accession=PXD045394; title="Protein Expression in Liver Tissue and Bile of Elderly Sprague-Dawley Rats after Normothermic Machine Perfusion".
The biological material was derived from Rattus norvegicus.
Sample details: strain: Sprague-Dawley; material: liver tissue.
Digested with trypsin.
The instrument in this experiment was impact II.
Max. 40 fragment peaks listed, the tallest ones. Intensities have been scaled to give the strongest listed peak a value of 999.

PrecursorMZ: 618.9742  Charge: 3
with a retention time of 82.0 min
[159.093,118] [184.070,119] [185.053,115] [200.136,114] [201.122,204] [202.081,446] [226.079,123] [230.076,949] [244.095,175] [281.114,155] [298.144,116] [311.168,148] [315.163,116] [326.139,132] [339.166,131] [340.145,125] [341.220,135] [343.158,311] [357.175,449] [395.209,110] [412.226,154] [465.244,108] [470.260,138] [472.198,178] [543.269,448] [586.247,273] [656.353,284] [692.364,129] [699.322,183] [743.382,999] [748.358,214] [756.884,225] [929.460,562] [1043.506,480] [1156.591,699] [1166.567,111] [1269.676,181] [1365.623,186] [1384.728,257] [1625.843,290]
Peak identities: 412.226 -> y(3) +QHK | 543.269 -> y(4) +M | 656.353 -> y(5) +I | 743.382 -> y(6) +S | 929.460 -> y(7) +W | 465.244 -> y(7)++ | 1043.506 -> y(8) +N | 1156.591 -> y(9) +L | 1269.676 -> y(10) +I | 692.364 -> y(11)++ +N | 756.884 -> y(12)++ +E | 1625.843 -> y(13) +I | 230.076 -> b(2) +ND | 343.158 -> b(3) +I | 472.198 -> b(4) +E | 586.247 -> b(5) +N | 699.322 -> b(6) +I | 395.209 -> y(3)-NH3 | 748.358 -> y(12)-NH3++ | 326.139 -> b(3)-NH3 | 202.081 -> a(2) | 315.163 -> a(3) | 201.122 -> internal SI | 339.166 -> internal IEN-H2O | 341.220 -> internal NIL | 357.175 -> internal IEN | 470.260 -> internal IENI | 159.093 -> W immonium
Top hit: NDIENILNWSIMQHK (confidence 99%)
PTMs: none; Formula: C81H127N23O25S; Calculated monoisotopic mass: 1853.9094 Da; Intensity explained: 83%; Protein: Cytoplasmic aconitate hydratase (Aco1, Q63270); Residues: 58-72; Observed mass: 1853.901 Da